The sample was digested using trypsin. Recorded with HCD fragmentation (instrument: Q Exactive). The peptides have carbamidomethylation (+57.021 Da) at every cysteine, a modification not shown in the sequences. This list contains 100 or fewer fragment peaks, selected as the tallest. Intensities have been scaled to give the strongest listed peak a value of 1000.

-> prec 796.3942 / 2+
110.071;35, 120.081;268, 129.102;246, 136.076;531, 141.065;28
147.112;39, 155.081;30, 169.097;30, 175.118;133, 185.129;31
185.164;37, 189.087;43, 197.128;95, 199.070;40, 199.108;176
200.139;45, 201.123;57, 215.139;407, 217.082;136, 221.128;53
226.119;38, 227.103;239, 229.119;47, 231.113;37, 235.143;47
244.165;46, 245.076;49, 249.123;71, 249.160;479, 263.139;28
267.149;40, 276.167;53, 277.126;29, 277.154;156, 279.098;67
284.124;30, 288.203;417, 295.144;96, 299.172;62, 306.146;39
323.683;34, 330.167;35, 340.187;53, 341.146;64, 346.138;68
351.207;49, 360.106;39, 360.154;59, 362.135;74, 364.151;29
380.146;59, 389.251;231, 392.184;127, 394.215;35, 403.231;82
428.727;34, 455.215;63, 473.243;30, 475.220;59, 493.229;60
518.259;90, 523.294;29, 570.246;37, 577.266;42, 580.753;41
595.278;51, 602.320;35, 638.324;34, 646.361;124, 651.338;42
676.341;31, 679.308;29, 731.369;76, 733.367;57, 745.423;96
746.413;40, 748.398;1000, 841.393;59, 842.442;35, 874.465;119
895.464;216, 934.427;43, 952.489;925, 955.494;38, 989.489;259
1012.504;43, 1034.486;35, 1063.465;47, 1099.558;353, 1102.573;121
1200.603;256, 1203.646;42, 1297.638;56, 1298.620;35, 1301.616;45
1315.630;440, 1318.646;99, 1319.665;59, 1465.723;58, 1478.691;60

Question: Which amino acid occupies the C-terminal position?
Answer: Arginine, symbol R.

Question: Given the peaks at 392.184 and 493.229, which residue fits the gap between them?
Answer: Measured gap 101.045 versus residue mass 101.048: a match to threonine (T).

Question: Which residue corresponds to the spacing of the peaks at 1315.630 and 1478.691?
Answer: Peak-to-peak difference 163.061; matches tyrosine (Y), residue mass 163.063.

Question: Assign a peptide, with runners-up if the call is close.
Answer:
- LYDTFGFPFDLTR (firm)

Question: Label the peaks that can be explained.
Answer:
mz,ion
175.118,y1
276.167,y2
389.251,y3
748.398,y6
895.464,y7
952.489,y8
1099.558,y9
1200.603,y10
1315.630,y11
1478.691,y12
277.154,b2
392.184,b3
493.229,b4
731.369,y6-NH3
475.220,b4-H2O
679.308,b6-H2O
1298.620,b11-H2O
249.160,a2
189.087,int(DT-CO)
197.128,int(LT-H2O)
199.070,int(DT-H2O)
201.123,int(DL-CO)
215.139,int(LT)
217.082,int(DT)
221.128,int(TF-CO)
229.119,int(DL)
231.113,int(TF-H2O)
249.123,int(TF)
279.098,int(YD)
306.146,int(TFG)
330.167,int(DLT)
346.138,int(DTF-H2O)
360.154,int(PFD)
362.135,int(YDT-H2O)
364.151,int(DTF)
380.146,int(YDT)
473.243,int(PFDL)
120.081,imm(F)
136.076,imm(Y)